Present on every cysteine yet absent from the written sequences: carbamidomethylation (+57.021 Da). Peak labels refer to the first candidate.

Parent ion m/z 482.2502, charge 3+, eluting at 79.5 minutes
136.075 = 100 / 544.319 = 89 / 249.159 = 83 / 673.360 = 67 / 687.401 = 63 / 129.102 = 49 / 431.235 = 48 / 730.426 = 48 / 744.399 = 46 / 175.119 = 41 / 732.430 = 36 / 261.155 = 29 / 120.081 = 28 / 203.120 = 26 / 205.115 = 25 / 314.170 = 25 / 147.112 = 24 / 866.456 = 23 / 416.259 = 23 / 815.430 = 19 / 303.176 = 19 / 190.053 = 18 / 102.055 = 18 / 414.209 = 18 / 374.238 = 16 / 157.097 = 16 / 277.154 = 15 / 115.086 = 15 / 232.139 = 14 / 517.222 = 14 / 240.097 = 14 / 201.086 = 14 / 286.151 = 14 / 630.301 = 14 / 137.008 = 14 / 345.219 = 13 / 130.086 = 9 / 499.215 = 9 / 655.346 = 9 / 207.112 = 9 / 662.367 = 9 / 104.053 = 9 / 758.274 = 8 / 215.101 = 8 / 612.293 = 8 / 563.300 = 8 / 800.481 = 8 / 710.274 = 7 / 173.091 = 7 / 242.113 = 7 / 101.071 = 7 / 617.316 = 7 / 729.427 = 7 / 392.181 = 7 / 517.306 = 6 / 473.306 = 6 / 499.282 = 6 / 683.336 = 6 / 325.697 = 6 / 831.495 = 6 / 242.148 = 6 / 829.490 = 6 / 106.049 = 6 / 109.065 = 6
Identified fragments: y1 +R 175.12; y2 +Q 303.18; y3 +Q 431.24; y4 +L 544.32; y5 +E 673.36; y6 +A 744.40; y7 +A 815.43; b5 517.22; b6 +L 630.30; y2-NH3 286.15; y3-NH3 414.21; y5-H2O 655.35; b2-H2O 240.10; b5-H2O 499.22; b6-H2O 612.29; b7-H2O 683.34; a1 102.06; internal GLA 242.15; internal AEL 314.17; Q immonium 101.07
Likeliest peptide: EQTTGLAAELQQR
Certainty: very high
PTMs: none; Formula: C59H101N19O23; Monoisotopic mass: 1443.7318 Da; Error: -2.1 ppm; Observed mass: 1443.729 Da; Order not fixed by the main ion series: E1-G5

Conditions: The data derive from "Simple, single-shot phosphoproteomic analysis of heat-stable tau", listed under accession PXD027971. Species listed for the study: Macaca mulatta and Rattus norvegicus. The sample: material: dorsolateral prefrontal cortex; time: 7 years of age; age group: young; extract: heat-stable fraction, total lysate (unenriched). The digest was prepared with trypsin. Recorded on Q Exactive.